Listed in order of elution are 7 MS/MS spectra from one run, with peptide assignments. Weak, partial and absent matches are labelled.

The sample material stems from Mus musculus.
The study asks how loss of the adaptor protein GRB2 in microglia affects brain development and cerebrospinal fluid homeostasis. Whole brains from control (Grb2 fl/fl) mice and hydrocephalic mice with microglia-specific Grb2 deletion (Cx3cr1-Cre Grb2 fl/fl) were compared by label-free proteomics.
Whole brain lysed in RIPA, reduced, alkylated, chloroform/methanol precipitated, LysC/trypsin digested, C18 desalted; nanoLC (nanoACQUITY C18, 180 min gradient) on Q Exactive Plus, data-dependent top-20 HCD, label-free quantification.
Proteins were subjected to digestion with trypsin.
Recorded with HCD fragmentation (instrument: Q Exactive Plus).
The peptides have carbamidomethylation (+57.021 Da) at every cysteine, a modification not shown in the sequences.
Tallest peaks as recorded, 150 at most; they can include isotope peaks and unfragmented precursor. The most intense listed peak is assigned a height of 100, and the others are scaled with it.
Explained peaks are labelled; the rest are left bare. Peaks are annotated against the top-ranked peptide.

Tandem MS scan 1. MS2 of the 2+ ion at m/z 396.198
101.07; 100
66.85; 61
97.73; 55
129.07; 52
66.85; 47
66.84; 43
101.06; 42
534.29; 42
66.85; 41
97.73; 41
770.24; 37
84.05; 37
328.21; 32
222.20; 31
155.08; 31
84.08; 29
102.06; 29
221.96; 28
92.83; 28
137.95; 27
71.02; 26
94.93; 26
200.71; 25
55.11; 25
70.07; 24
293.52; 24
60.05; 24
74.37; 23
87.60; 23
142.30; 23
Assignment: unknown

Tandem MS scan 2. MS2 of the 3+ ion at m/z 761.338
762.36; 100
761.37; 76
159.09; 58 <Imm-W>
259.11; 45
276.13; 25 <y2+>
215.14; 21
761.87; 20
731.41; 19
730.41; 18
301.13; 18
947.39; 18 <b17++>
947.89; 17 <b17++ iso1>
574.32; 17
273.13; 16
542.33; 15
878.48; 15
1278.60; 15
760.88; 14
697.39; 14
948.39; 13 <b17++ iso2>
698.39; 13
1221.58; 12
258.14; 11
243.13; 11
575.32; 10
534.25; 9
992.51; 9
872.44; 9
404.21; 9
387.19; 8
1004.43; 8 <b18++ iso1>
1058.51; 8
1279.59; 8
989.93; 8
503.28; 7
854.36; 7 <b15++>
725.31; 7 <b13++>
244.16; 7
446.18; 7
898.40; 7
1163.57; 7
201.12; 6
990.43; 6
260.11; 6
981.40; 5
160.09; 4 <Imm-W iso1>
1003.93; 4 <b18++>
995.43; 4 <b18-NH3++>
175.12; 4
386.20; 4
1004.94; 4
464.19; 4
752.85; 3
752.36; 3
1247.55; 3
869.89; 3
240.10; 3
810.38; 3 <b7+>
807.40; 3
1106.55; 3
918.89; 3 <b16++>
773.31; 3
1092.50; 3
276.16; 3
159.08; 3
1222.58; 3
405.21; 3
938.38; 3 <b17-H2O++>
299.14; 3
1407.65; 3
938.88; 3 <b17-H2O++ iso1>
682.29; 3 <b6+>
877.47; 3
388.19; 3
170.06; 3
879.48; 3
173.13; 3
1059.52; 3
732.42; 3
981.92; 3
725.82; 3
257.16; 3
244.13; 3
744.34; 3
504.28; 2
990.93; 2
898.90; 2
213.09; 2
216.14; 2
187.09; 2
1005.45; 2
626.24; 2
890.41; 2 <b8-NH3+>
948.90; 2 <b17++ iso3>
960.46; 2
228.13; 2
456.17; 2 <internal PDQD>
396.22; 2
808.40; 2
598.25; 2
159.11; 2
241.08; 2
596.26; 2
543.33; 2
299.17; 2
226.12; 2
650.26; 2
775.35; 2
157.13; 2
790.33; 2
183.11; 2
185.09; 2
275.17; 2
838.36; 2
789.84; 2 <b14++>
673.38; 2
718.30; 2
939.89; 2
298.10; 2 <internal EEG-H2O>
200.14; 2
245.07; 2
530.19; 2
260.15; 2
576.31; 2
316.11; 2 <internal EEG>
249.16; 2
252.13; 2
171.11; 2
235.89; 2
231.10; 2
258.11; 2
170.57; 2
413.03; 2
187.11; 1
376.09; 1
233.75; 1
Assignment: SNQTNHKPSPDQDEEEGIWA (confidence 0.80)
Probable co-eluting peptide: IEDGNNFGVAVQEK, 2+, precursor 760.37. Ions: 243.13 -> b2+, 404.21 -> y3+, 503.28 -> y4+, 673.38 -> y6+, 790.33 -> b7+, 877.47 -> y8+

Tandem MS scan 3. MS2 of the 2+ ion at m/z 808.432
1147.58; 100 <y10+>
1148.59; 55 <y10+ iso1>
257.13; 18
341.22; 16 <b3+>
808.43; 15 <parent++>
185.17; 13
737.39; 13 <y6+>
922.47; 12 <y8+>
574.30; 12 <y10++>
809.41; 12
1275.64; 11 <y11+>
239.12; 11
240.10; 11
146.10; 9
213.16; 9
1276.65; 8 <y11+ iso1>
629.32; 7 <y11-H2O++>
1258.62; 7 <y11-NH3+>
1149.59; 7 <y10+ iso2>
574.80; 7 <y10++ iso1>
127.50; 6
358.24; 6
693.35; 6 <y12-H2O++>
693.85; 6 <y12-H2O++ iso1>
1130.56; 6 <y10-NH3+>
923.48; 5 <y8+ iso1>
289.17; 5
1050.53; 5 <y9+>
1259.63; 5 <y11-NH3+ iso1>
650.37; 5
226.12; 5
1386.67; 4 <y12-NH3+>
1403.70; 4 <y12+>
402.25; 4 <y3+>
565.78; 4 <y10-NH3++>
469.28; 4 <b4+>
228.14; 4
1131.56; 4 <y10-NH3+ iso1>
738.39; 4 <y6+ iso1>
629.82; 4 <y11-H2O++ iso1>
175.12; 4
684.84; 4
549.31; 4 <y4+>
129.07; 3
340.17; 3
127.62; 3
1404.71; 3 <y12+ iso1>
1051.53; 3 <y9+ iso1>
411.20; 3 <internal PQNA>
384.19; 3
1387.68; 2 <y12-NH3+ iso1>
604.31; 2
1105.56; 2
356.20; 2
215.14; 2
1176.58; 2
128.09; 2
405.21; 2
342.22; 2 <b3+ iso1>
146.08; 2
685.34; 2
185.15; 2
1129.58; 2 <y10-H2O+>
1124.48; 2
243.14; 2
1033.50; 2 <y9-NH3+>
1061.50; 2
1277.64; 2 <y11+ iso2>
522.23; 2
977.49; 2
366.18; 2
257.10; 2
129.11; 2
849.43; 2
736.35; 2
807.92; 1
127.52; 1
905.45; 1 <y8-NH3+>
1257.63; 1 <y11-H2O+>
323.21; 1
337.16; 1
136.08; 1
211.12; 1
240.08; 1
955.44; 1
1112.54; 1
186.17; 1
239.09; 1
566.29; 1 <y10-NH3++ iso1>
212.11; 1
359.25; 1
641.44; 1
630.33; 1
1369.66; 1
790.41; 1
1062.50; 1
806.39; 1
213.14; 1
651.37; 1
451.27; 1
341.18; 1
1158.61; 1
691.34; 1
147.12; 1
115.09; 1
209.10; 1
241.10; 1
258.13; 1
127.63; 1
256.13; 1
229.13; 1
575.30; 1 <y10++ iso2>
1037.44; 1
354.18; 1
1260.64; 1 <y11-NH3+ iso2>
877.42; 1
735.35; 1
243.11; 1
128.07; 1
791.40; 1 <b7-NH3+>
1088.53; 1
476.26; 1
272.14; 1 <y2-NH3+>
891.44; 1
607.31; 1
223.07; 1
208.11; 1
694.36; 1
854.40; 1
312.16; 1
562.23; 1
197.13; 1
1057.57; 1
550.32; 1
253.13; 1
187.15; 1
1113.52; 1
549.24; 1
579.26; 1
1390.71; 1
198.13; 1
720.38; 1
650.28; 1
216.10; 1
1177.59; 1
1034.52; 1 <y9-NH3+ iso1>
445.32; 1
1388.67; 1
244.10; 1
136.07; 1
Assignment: LVQQPQNASTFINR (confidence 0.90)

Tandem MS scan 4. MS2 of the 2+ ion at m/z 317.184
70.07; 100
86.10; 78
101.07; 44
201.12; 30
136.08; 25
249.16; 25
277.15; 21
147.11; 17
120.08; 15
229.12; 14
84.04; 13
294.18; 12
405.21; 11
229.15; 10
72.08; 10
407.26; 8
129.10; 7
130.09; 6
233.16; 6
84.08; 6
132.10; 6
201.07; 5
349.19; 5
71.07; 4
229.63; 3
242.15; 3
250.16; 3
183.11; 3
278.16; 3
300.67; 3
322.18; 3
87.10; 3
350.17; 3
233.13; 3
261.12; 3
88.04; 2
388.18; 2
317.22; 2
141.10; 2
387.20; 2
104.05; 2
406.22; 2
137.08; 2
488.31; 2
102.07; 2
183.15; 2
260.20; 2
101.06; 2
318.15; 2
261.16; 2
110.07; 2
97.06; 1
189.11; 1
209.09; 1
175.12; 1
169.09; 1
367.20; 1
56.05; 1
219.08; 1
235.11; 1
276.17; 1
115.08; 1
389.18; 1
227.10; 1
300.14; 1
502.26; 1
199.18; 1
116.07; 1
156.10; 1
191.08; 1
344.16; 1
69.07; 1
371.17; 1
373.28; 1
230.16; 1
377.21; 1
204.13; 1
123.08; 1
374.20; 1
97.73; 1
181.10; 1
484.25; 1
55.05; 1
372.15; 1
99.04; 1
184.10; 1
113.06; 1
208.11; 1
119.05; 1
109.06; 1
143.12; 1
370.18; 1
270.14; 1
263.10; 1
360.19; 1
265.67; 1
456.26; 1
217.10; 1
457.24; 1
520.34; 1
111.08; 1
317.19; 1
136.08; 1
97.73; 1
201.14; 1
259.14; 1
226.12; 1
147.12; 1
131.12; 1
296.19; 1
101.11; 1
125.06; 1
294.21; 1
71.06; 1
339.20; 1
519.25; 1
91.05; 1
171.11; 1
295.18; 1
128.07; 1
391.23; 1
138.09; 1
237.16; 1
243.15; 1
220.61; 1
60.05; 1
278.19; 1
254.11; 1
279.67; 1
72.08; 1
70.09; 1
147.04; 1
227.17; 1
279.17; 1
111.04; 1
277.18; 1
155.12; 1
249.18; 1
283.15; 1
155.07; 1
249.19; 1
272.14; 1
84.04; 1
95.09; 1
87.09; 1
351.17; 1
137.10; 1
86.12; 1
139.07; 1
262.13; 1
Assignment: unknown

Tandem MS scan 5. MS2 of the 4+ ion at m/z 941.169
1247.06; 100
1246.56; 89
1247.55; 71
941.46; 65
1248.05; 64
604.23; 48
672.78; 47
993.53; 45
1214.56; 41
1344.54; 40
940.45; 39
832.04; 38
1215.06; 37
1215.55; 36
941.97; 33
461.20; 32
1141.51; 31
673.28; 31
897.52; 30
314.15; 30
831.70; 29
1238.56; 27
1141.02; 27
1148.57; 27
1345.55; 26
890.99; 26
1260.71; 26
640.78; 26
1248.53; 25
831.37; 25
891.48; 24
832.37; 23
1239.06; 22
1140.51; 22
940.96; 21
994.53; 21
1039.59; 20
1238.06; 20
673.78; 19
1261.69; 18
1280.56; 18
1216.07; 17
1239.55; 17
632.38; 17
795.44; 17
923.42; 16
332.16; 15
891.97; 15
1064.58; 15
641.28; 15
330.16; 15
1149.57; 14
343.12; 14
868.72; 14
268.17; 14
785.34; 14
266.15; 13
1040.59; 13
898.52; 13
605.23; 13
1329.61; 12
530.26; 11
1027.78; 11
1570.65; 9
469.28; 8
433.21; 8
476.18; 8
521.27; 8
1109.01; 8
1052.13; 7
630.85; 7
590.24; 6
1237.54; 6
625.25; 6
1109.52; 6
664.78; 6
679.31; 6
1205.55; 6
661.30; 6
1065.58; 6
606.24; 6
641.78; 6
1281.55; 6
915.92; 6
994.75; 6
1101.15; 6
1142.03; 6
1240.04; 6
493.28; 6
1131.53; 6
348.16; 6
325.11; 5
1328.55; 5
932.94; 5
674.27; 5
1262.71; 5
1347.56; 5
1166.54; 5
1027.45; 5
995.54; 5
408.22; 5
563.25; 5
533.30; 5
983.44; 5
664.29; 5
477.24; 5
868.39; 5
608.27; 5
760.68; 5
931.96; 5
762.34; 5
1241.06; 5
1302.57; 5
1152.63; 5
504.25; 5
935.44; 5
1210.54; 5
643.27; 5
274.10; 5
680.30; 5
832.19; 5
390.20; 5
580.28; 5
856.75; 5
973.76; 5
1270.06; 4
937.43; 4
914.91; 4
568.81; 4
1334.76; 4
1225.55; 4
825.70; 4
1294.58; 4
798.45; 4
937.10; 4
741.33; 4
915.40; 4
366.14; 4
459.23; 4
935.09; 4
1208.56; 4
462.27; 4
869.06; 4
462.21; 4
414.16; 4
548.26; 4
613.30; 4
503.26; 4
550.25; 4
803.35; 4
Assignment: none found

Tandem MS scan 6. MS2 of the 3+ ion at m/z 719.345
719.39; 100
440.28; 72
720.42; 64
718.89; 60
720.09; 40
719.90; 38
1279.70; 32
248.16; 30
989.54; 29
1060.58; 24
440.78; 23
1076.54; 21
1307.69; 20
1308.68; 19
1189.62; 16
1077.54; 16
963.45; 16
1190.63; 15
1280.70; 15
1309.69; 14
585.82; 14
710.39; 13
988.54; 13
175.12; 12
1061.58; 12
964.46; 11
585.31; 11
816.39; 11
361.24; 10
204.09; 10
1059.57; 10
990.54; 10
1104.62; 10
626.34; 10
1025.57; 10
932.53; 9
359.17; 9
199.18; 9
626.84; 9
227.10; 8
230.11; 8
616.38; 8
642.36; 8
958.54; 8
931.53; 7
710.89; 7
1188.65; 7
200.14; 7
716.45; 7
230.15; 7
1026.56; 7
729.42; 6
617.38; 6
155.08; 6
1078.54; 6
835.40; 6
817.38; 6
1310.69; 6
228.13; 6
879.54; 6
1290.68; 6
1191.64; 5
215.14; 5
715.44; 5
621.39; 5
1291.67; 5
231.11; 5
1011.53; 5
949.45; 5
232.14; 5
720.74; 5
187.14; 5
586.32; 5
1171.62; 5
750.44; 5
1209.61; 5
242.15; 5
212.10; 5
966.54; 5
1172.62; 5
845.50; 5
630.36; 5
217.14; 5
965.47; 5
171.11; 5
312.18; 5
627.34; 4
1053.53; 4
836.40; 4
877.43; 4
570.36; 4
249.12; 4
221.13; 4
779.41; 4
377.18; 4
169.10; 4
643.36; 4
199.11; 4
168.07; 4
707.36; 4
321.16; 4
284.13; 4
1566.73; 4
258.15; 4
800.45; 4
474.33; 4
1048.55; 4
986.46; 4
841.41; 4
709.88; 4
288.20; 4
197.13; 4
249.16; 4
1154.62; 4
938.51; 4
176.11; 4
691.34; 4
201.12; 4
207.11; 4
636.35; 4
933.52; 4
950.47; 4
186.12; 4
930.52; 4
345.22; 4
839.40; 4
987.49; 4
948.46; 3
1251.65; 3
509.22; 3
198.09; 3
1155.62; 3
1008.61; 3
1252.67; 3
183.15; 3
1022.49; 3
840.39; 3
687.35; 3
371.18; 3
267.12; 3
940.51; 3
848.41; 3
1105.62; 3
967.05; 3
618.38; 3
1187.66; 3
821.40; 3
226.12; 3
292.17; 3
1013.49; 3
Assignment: unidentified
Seems to contain ions of: KGPEFQEFLLTK, 2+, precursor 718.89. Ions: 186.12 -> b2+, 248.16 -> y2+, 361.24 -> y3+, 474.33 -> y4+, 621.39 -> y5+, 750.44 -> y6+, 816.39 -> b7+, 963.45 -> b8+, 1025.57 -> y8+, 1076.54 -> b9+, 1189.62 -> b10+, 1290.68 -> b11+, 1308.68 -> y11+

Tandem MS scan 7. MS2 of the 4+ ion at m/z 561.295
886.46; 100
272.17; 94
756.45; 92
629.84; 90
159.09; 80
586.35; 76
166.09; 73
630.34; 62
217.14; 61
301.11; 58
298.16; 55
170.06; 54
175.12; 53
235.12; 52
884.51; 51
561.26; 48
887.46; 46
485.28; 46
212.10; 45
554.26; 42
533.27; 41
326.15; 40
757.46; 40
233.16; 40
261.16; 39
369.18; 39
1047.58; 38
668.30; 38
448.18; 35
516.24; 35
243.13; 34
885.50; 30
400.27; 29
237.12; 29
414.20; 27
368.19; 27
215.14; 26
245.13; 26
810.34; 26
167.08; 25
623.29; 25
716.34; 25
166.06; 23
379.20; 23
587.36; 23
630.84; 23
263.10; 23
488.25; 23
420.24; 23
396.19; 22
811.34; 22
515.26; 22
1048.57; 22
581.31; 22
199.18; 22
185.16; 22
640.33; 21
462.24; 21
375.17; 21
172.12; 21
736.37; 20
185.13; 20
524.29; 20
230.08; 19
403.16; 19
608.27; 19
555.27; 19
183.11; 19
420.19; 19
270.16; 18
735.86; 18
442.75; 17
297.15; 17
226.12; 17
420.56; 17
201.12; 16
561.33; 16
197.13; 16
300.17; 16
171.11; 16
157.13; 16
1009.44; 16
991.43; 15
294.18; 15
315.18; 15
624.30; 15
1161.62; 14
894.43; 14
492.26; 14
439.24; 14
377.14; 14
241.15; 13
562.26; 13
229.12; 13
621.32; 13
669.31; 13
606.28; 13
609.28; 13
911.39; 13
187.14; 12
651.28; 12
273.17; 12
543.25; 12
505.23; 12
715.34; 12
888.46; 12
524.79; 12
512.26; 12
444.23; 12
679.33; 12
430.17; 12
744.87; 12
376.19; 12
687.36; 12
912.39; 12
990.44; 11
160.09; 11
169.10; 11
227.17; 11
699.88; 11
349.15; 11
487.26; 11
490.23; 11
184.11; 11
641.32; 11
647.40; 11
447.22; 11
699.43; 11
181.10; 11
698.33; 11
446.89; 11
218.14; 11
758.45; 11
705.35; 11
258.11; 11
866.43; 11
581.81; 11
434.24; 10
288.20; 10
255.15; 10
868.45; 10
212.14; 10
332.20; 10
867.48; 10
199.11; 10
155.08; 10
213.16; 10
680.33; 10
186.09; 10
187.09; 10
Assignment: unassigned